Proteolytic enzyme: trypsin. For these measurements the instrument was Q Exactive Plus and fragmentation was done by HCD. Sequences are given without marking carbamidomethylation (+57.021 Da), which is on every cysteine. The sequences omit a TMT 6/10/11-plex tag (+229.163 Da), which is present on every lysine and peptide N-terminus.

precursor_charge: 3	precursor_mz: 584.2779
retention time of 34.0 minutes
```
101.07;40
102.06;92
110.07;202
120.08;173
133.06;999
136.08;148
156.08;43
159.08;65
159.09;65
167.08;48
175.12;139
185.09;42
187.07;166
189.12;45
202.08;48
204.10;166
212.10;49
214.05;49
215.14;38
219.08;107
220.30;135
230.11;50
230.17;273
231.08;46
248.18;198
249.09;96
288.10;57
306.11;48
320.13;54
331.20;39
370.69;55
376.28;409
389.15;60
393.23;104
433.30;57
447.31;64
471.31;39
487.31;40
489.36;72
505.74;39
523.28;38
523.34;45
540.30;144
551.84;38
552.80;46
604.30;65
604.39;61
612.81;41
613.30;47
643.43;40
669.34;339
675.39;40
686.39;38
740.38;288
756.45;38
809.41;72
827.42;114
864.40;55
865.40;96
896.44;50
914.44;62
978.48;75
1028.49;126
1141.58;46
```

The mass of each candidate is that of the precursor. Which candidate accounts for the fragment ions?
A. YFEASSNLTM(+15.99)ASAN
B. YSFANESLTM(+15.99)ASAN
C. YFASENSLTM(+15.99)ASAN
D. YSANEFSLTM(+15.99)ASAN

A; YFEASSNLTM(+15.99)ASAN. Matches (b and y ions) = 10 for A, 5 for B, 7 for C and 5 for D.

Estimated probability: 99%
What each peak is: 133.06 = y1; 204.10 = y2; 393.23 = b1; 540.30 = b2; 669.34 = b3; 740.38 = b4; 827.42 = b5; 914.44 = b6; 1028.49 = b7; 1141.58 = b8; 187.07 = y2-NH3; 809.41 = b5-H2O; 896.44 = b6-H2O; 159.08 = internal AS; 202.08 = internal SN; 212.10 = internal ASA-H2O; 215.14 = internal LT; 219.08 = internal M(+15.99)A; 230.11 = internal ASA; 231.08 = internal TM(+15.99)-H2O; 249.09 = internal TM(+15.99); 288.10 = internal M(+15.99)AS-H2O; 306.11 = internal M(+15.99)AS; 320.13 = internal TM(+15.99)A; 102.06 = Imm-E; 120.08 = Imm-F; 136.08 = Imm-Y; 230.17 = intact tag